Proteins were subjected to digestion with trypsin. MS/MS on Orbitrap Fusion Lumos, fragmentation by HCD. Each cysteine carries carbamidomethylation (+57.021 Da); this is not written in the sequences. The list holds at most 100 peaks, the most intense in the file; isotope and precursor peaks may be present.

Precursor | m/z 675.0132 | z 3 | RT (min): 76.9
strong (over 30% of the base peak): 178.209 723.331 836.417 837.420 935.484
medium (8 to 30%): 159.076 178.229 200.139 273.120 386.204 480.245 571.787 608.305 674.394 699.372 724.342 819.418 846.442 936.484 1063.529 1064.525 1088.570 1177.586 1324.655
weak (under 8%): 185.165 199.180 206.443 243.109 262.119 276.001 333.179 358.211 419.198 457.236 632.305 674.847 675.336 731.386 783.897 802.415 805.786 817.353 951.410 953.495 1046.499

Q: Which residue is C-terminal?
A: K, lysine.

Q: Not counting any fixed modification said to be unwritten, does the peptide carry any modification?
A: Yes, this peptide carries a diglycine remnant of ubiquitin on K6.

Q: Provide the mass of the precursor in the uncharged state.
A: A neutral mass of 2022.018 Da follows from (m/z − 1.00728) × 3.

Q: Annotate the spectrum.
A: y3 +GEK (333.179), y4 +F (480.245), y5 +Q (608.305), y6 +D (723.331), y7 +L (836.417), y8 +V (935.484), y9 +Q (1063.529), y10 +N (1177.586), y11 +F (1324.655), y12²⁺ +K[+114.0429] (783.897), y13²⁺ +A (819.418), b2 +TG (159.076), b3 +N (273.120), b4 +L (386.204), b5 +A (457.236), b6 +K[+114.0429] (699.372), b7 +F (846.442), a4 (358.211), internal NQ (243.109), internal FN (262.119), y7 13C (837.420), y8 13C (936.484)

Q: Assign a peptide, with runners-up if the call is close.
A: TGNLAK[+114.0429]FNQVLDQFGEK, 99%

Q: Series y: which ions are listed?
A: y3, y4, y5, y6, y7, y8, y9, y10, y11, y12 and y13.